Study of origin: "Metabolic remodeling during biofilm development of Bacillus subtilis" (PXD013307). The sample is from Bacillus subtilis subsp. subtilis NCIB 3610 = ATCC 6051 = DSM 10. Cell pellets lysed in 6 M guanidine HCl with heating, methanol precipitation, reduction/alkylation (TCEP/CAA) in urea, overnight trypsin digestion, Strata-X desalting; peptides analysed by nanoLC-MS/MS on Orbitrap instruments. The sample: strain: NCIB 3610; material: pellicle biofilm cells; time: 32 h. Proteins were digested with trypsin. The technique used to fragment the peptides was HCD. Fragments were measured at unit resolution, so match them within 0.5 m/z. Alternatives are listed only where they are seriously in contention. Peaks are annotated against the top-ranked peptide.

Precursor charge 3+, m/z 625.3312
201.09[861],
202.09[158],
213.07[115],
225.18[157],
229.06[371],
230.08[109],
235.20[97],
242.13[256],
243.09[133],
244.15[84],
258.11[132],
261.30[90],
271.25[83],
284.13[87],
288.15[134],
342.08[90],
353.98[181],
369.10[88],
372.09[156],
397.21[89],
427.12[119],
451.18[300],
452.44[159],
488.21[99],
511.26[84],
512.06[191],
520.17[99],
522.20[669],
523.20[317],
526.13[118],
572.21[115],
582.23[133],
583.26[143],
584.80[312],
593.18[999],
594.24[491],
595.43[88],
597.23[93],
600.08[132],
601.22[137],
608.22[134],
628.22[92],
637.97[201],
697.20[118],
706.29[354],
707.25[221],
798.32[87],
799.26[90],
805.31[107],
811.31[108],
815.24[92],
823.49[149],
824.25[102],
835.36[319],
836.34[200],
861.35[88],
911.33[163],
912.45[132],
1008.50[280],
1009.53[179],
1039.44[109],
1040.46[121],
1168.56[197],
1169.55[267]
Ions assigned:
| m/z | ion |
|---|---|
| 201.09 | a2 |
| 229.06 | b2 |
| 288.15 | y2 |
| 451.18 | y3 |
| 511.26 | b9-H2O 2+ |
| 520.17 | b9 2+ |
| 522.20 | y4 |
| 523.20 | y4 isotope |
| 572.21 | a5 |
| 584.80 | b10 2+ |
| 593.18 | y5 |
| 594.24 | y5 isotope |
| 637.97 | y11 2+ |
| 697.20 | b6 |
| 706.29 | y6 |
| 798.32 | b7 |
| 823.49 | y14 2+ |
| 835.36 | y7 |
| 836.34 | y7 isotope |
| 911.33 | b8 |
| 1039.44 | b9 |
| 1168.56 | b10 |
Rank 1: DLFSHPTIQELAAYIR (prob. 99%)
Elemental formula: C86H132N22O25
Error: -0.9 ppm
Matched intensity: 55%
Bonds covered: 11 of 15
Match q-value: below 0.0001
Protein's organism: Bacillus subtilis
Precursor neutral mass: 1872.972 Da
Stretches of unproven order: D1-L2, F3-H5, I15-R16